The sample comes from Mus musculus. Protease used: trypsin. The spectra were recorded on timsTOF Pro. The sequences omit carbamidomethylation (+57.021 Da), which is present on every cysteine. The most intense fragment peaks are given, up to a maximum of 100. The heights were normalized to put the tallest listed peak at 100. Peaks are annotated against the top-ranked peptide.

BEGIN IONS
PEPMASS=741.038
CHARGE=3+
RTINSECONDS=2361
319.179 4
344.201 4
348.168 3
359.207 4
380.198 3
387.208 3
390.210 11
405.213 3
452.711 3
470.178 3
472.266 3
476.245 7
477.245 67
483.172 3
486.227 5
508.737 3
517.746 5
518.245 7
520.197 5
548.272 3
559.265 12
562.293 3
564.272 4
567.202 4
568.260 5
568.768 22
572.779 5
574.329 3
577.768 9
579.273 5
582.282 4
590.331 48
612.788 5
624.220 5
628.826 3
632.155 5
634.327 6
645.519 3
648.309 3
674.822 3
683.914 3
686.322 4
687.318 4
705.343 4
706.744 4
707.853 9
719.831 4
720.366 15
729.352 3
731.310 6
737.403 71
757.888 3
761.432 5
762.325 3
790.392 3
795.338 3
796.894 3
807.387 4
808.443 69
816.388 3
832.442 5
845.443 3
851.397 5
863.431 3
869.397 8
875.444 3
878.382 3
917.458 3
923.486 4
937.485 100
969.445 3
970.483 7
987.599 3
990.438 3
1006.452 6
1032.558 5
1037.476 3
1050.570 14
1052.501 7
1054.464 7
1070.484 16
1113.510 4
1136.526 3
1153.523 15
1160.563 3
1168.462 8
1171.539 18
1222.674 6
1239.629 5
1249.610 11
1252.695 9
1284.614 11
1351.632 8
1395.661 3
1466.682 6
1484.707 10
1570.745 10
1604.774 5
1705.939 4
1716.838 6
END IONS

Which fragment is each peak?
y3 at 319.18, b3-H2O at 387.21, y4 at 390.21, b3 at 405.21, b4 at 476.25, y5 at 477.25, b11-NH3 2+ at 577.77, y6 at 590.33, b7-H2O at 687.32, y7-NH3 at 720.37, y7 at 737.40, b15-H2O 2+ at 807.39, y8 at 808.44, b15 2+ at 816.39, y9 at 937.49, b9 at 969.45, y10-H2O at 1032.56, y10 at 1050.57, b10 at 1070.48, b11-H2O at 1153.52, b11 at 1171.54, b12 at 1284.61, b13-H2O at 1395.66, b14-H2O at 1466.68, b14 at 1484.71

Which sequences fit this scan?
EKFAGGDYTTTIEAFISASGR 99%

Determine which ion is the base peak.
m/z 937.485: y9, the last 9 residues (EAFISASGR), charge 1+.

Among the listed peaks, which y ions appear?
y3, y4, y5, y6, y7, y8, y9 and y10.

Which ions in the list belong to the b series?
b3, b4, b9, b10, b11, b12, b14 and b15.

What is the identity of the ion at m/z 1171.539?
Ion b11 is the peak at m/z 1171.539: the first 11 residues (EKFAGGDYTTT), charge 1+.